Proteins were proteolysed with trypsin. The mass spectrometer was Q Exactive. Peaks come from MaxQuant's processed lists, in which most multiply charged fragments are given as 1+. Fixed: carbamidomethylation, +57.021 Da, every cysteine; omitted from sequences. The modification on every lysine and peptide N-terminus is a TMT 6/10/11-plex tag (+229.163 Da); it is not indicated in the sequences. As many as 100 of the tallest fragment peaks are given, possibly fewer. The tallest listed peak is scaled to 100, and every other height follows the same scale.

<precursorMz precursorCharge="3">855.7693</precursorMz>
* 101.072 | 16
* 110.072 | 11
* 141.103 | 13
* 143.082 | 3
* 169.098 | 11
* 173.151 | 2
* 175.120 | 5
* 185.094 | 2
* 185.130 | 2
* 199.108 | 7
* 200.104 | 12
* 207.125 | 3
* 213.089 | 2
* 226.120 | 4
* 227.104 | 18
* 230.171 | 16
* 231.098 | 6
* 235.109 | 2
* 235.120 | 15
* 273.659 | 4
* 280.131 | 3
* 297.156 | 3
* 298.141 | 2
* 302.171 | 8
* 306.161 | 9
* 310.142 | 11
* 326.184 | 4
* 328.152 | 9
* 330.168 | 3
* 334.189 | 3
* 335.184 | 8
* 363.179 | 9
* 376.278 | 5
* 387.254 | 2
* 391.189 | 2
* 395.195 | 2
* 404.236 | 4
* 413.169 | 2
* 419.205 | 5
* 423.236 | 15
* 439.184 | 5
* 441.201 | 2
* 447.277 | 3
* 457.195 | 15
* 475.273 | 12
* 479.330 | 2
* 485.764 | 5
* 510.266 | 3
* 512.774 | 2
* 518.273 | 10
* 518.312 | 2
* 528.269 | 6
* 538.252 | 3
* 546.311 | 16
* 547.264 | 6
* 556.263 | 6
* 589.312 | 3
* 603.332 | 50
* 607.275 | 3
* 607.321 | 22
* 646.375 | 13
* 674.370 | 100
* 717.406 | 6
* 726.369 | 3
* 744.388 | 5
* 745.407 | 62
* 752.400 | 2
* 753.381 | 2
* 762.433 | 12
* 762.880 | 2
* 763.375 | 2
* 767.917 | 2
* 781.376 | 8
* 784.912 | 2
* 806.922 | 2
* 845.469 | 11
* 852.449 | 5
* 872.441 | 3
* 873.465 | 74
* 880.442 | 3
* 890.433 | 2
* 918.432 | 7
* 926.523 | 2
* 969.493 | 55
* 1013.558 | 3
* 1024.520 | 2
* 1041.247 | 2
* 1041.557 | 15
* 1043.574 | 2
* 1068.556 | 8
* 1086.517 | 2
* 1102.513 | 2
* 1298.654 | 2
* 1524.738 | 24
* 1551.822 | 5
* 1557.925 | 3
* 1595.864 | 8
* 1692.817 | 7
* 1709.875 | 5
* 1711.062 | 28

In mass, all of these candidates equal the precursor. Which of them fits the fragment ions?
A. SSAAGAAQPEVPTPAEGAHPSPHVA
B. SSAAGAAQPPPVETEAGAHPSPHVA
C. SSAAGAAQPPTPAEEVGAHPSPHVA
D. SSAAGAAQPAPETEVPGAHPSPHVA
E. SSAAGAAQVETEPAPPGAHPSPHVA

Final answer: D, SSAAGAAQPAPETEVPGAHPSPHVA.

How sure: near certain
Peak assignments:
mz,ion
674.370,b6
873.465,b8
745.407,b7
969.493,y10
603.332,b5
1524.738,y15
607.321,y6
227.104,int PE
230.171,cleaved tag
101.072,imm. Q
546.311,b4
235.120,int HP
1041.557,b10
457.195,int PETE
423.236,y4
646.375,a6
141.103,int PA-CO
475.273,b3
200.104,int AQ
310.142,int PET-H2O
169.098,int PA
845.469,a8
110.072,imm. H
518.273,int PSPHV
363.179,int PGAH
328.152,int PET
1068.556,y11
199.108,int PE-CO
231.098,int ET
547.264,int PGAHPS
556.263,int PETEV
419.205,int HPSP
744.388,y7
404.236,b2
326.184,y3
226.120,int QP
207.125,int HP-CO
334.189,int PHV
589.312,y6-H2O
872.441,y9
143.082,int AA
297.156,int AQP
510.266,y5
1013.558,a10
447.277,a3
330.168,int TEV
726.369,y7-H2O
280.131,int APE-H2O
213.089,int ET-H2O
763.375,y15++ M+1
298.141,int APE
762.880,y15++
395.195,int PAPE
1298.654,y13
185.094,int PS
518.312,a4